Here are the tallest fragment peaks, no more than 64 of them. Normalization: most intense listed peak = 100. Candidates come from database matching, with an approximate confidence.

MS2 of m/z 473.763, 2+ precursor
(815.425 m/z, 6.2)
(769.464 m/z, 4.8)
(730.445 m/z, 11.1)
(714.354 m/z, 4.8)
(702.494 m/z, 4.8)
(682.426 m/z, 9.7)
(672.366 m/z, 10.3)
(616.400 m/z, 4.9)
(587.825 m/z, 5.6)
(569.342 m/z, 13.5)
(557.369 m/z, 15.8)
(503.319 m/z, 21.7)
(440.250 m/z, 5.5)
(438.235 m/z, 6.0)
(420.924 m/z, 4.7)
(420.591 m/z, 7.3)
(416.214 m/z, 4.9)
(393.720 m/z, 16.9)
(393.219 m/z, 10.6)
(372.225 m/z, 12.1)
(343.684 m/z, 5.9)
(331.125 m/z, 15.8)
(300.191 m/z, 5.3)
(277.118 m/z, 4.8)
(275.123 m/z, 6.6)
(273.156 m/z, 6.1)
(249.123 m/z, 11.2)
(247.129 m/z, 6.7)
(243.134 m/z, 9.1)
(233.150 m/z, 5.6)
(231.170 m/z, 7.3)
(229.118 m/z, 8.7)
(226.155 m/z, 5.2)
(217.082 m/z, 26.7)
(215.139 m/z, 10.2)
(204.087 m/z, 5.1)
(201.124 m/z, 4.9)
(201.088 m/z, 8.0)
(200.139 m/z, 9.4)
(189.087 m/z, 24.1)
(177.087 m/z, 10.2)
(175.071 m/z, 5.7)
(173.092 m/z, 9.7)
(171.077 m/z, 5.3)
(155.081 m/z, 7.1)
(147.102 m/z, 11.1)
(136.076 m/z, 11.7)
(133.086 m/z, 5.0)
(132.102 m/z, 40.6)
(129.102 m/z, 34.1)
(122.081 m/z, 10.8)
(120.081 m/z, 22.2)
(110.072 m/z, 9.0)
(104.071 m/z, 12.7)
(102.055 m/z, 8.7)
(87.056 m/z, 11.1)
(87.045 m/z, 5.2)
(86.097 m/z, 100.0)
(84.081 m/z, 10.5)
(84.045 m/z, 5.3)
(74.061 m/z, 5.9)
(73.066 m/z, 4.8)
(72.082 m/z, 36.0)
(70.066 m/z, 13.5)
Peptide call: SENIGSKVL 0.95
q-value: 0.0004
Marked peaks:
86.097 imm L/I
132.102 y1
72.082 imm V
217.082 b2
189.087 a2
503.319 y5
331.125 b3
372.225 internal GSKV
87.056 imm N
730.445 y7
84.081 imm K-NH3
215.139 y4-NH3(2+)
102.055 imm E
231.170 y2
815.425 b8
273.156 internal GSK
300.191 y6-NH3(2+)
84.045 imm E-H2O
616.400 y6

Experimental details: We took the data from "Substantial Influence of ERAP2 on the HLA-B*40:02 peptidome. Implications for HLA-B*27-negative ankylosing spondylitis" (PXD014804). The analysed material came from Homo sapiens. Recorded for this sample: strain: HMy2.C1R transfected with HLA-B*40:02; material: B lymphoblastoid cells; extract: HLA class I-bound peptides (W6/32 immunoaffinity, acid elution). The samples were not digested with a protease. MS instrument: Q Exactive | fragmentation: HCD.